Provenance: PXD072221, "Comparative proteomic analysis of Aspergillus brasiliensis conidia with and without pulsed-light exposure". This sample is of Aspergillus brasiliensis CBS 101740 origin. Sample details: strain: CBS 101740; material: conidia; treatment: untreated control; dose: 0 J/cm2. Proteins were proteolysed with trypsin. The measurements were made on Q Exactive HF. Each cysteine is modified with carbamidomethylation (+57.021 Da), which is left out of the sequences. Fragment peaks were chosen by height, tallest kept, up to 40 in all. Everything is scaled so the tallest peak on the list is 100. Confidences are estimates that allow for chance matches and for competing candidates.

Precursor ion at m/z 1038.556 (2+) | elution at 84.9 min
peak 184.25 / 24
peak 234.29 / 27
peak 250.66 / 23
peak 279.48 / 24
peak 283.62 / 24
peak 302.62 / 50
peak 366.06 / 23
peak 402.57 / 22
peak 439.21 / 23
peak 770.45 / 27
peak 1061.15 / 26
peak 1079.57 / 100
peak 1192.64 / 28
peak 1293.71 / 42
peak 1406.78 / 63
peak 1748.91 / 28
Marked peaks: y9 = 1079.57; y10 +L = 1192.64; y11 +T = 1293.71; y12 +L = 1406.78; y15 +QDV = 1748.91
Likeliest peptide: QAQQDVLTLGITIDEYLR (0.90)
Mods: none
Chemical formula: C91H150N24O31
Theoretical neutral mass: 2075.0899 Da
Share of listed intensity explained: 47%
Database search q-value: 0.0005
Protein match: PX domain-containing protein (ASPBRDRAFT_119003, A0A1L9USH8)
Residues: 395-412
Protein's organism: Aspergillus brasiliensis
Observed mass: 2075.097 Da
Order not fixed by the main ion series: Q1-Q3, Q4-V6, G10-R18